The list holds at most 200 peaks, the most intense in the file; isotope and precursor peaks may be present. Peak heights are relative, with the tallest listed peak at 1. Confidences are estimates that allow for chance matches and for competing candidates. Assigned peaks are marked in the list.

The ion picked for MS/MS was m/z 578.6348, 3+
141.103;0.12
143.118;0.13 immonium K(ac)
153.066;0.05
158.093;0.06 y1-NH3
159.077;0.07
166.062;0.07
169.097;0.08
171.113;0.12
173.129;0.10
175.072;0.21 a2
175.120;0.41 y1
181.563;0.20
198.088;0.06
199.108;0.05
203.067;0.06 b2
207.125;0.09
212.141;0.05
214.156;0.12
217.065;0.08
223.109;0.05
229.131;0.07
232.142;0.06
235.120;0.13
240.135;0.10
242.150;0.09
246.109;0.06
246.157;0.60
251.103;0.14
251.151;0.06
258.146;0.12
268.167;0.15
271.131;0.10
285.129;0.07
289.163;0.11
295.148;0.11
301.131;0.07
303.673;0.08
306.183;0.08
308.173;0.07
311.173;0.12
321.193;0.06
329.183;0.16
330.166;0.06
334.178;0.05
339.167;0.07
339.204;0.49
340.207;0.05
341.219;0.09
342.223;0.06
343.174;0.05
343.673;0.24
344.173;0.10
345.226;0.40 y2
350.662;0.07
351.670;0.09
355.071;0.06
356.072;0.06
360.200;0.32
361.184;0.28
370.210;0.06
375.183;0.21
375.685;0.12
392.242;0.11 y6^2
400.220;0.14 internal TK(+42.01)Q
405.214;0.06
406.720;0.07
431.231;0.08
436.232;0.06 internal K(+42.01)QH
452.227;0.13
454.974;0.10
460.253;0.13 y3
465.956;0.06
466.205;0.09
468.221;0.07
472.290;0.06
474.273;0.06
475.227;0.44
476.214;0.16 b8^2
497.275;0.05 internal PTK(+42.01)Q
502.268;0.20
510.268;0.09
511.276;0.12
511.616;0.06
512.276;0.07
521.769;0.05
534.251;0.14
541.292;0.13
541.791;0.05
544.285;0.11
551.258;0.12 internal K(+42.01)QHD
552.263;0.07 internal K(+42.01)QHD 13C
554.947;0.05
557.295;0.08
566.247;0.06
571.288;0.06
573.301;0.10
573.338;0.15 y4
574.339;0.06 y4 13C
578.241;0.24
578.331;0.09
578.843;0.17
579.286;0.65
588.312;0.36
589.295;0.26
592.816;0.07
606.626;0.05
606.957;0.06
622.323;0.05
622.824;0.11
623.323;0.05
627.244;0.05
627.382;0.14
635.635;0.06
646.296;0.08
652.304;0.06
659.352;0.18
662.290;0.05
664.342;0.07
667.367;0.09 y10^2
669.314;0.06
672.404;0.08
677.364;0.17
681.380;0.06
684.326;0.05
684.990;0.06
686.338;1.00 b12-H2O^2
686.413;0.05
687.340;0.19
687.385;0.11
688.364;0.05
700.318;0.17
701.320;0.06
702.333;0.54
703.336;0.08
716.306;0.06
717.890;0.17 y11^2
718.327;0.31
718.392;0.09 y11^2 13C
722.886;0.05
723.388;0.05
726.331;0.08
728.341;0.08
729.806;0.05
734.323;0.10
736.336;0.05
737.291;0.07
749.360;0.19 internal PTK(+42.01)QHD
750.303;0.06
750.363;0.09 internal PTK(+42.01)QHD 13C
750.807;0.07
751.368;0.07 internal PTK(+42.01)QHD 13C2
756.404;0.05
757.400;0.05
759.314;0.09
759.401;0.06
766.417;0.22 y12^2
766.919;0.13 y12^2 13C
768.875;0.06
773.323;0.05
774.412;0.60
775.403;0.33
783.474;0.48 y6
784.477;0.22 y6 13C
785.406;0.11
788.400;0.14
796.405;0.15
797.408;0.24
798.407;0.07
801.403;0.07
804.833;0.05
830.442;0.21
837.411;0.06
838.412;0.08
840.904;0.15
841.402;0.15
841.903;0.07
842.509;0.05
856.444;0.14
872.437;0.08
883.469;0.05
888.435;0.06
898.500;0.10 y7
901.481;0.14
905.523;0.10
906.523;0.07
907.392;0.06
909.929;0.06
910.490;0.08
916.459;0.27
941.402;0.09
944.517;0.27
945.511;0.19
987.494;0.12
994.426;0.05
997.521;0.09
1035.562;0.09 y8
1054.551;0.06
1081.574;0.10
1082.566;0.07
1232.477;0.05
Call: DSPTK(+42.01)QHDPIIDK(+42.01)R
Assignment confidence: good, 90%
PTMs: acetylation on K5 and acetylation on K13; Chemical formula: C74H120N22O26; Calculated monoisotopic mass: 1732.8744 Da; Precursor error: +4.7 ppm; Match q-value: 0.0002; Protein match: Protein kinase C-like 1 (PKC1, P24583); Location: 608-621

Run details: Taxonomy: Saccharomyces cerevisiae. Sample details: material: cells; medium: medium lacking leucine and uracil. For digestion, trypsin was used. Instrument: Orbitrap Eclipse; fragmentation: HCD.